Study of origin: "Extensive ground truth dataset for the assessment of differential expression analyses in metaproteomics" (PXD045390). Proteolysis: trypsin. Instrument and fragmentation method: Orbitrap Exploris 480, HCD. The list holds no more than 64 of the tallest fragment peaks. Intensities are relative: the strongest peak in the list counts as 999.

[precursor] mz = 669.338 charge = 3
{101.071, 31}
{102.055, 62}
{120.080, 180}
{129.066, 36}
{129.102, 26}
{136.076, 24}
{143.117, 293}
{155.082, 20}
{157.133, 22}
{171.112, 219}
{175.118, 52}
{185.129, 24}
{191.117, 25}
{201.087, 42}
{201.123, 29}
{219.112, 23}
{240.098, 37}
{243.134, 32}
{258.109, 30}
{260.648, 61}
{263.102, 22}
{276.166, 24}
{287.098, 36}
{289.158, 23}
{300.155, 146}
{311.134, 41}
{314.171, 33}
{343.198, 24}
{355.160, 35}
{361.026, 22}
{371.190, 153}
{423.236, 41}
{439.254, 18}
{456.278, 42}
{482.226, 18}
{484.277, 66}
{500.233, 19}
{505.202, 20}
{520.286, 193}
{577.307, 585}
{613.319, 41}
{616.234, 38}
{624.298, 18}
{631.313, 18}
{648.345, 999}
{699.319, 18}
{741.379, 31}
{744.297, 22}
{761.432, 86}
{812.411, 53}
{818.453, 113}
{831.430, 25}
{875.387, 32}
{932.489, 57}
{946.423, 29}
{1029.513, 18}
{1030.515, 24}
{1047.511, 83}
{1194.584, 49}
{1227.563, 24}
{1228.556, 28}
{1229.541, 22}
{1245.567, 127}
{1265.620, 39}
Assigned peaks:
175.118: y1
276.166: y2
423.236: y3
520.286: y4
260.648: y4²⁺
577.307: y5
289.158: y5²⁺
648.345: y6
761.432: y7
818.453: y8
932.489: y9
1047.511: y10
1194.584: y11
1265.620: y12
171.112: b2
300.155: b3
371.190: b4
484.277: b5
613.319: b6
741.379: b7
812.411: b8
1245.567: b12
631.313: y6-NH3
1029.513: y10-H2O
1227.563: b12-H2O
1228.556: b12-NH3
143.117: a2
343.198: a4
456.278: a5
129.066: internal AG
155.082: internal GP
157.133: internal AL-CO
185.129: internal AL
191.117: internal AF-CO
201.087: internal EA
219.112: internal AF
240.098: internal EQ-H2O
243.134: internal LE
258.109: internal EQ
263.102: internal FD
287.098: internal DNG
314.171: internal LEA
101.071: imm Q
102.055: imm E
120.080: imm F
Top candidate: GLEALEQAFDNGLAGPFTR
Reliability: very high
Molecular formula: C89H136N24O29
Matched intensity: 90%
Residues the ladder does not order: G1-L2